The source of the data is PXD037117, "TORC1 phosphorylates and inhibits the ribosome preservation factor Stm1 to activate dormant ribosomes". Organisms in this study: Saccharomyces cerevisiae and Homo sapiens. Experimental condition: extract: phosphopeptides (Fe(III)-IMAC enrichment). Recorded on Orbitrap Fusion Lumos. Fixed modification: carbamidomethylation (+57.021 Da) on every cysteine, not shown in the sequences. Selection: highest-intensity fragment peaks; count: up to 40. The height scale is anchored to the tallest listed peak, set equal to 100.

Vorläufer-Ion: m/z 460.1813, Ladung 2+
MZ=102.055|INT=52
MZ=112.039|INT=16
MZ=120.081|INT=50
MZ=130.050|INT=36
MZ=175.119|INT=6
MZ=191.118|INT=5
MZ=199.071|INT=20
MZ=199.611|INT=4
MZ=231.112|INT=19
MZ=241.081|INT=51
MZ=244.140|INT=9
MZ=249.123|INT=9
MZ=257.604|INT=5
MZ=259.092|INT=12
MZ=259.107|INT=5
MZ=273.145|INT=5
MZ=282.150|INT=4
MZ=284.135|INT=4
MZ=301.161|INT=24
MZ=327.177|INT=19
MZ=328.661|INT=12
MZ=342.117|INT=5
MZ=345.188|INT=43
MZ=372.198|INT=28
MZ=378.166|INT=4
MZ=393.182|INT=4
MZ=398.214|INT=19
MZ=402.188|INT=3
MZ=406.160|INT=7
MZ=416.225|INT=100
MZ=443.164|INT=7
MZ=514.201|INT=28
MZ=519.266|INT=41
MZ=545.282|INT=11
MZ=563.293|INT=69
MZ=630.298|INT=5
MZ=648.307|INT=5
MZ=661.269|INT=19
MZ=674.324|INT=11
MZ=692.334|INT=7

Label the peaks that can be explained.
{"102.055": "a1", "120.081": "imm. F", "130.050": "b1", "175.119": "y1", "241.081": "b2-H2O", "244.140": "y2-H3PO4", "257.604": "y4++", "259.092": "b2", "282.150": "y5-H3PO4++", "342.117": "y2", "345.188": "y3-H3PO4", "378.166": "a3", "406.160": "b3", "416.225": "y4-H3PO4", "443.164": "y3", "514.201": "y4", "563.293": "y5-H3PO4", "661.269": "y5", "692.334": "y6-H3PO4"}

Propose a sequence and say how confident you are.
(ac)-SEFATS(ph)R
Estimated probability: 99%
Other possibilities: -